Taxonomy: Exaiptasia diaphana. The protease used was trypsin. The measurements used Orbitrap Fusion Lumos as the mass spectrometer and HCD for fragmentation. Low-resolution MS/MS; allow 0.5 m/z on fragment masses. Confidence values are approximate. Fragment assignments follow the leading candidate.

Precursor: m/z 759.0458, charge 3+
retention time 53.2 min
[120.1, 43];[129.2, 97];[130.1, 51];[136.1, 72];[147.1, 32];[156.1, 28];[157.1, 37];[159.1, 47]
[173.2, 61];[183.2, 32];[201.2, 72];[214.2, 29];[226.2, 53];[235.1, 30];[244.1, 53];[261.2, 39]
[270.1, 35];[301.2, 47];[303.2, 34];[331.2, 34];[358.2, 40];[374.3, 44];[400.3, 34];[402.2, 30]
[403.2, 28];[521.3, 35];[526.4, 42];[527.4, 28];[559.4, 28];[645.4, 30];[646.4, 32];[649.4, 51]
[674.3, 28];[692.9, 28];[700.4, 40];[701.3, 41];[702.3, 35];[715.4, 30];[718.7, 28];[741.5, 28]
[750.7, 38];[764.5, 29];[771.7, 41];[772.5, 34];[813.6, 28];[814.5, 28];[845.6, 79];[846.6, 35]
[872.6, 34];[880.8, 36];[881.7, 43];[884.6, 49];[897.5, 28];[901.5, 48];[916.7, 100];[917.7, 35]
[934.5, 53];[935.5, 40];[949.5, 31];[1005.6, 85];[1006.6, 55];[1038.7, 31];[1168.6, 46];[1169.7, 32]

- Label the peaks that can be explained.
  147.1  y1 +K
261.2  y2 +N
374.3  y3 +L
521.3  y4 +F
649.4  y5 +K
764.5  y6 +D
934.5  y8 +GL
1005.6  y9 +A
1168.6  y10 +Y
692.9  y12^2 +SE
845.6  y15^2 +M(+15.99)GT
880.8  y16^2 +A
916.7  y17^2 +A
201.2  b2 +IS
813.6  b17^2
129.2  y1-H2O
183.2  b2-H2O
270.1  b3-H2O
173.2  a2
120.1  imm. F
136.1  imm. Y
935.5  y8 iso1
1006.6  y9 iso1
1169.7  y10 iso1

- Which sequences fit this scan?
  ISSGVAAM(+15.99)GTSEYAGLDKFLNK
Probability: 99%

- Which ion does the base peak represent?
  Assignment for m/z 916.7: y17^2, i.e. the last 17 residues (AAMGTSEYAGLDKFLNK), charge 2+.

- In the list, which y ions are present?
  y1, y2, y3, y4, y5, y6, y8, y9, y10, y12, y15, y16 and y17.

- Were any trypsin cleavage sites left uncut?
  Yes, 1: after K18.

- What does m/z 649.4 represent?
  m/z 649.4 is assigned as y5, that is, the last 5 residues (KFLNK), charge 1+.